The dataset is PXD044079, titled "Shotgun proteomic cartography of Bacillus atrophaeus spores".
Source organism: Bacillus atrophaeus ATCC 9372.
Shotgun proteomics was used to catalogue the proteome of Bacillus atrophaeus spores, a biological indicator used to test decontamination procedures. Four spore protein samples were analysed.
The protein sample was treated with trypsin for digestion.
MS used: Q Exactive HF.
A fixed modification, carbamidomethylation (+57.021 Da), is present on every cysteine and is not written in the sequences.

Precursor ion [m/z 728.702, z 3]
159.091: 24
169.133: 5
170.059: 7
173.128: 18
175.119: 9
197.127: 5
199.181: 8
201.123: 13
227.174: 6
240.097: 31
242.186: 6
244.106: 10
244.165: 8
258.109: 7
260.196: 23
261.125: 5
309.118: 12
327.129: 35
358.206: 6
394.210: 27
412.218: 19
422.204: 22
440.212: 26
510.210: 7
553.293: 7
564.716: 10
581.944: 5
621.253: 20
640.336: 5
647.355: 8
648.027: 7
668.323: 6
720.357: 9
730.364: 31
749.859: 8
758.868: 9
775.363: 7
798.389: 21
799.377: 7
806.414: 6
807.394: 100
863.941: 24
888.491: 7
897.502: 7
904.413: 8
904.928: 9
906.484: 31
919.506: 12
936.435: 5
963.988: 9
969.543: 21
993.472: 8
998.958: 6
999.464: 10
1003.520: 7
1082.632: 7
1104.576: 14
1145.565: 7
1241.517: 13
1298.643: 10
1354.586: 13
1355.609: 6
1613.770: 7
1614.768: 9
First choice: EQSIIPSMGHTDADSELLLK [fairly confident]
Chemical formula: C93H154N24O34S
Backbone bonds with an ion: 9 of 19
Taxon: Bacillus atrophaeus
Order not shown by the fragments: E1-Q2, S3-I4, S7-M8, G9-H10, A13-L18, L19-K20
Labelled peaks: 807.394 [y15++] | 327.129 [b3-H2O] | 240.097 [b2-H2O] | 440.212 [b4-H2O] | 863.941 [y16++] | 260.196 [y2] | 798.389 [y15-H2O++] | 173.128 [int SI-CO] | 1104.576 [y10] | 201.123 [int SI] | 1298.643 [y12] | 963.988 [y18++] | 758.868 [y14++] | 1614.768 [y15 iso1] | 749.859 [y14-H2O++] | 199.181 [int II-CO] | 1003.520 [y9] | 258.109 [b2] | 510.210 [int PSMGH] | 888.491 [y8] | 1613.770 [y15] | 553.293 [b5-H2O] | 242.186 [y2-H2O] | 227.174 [int II]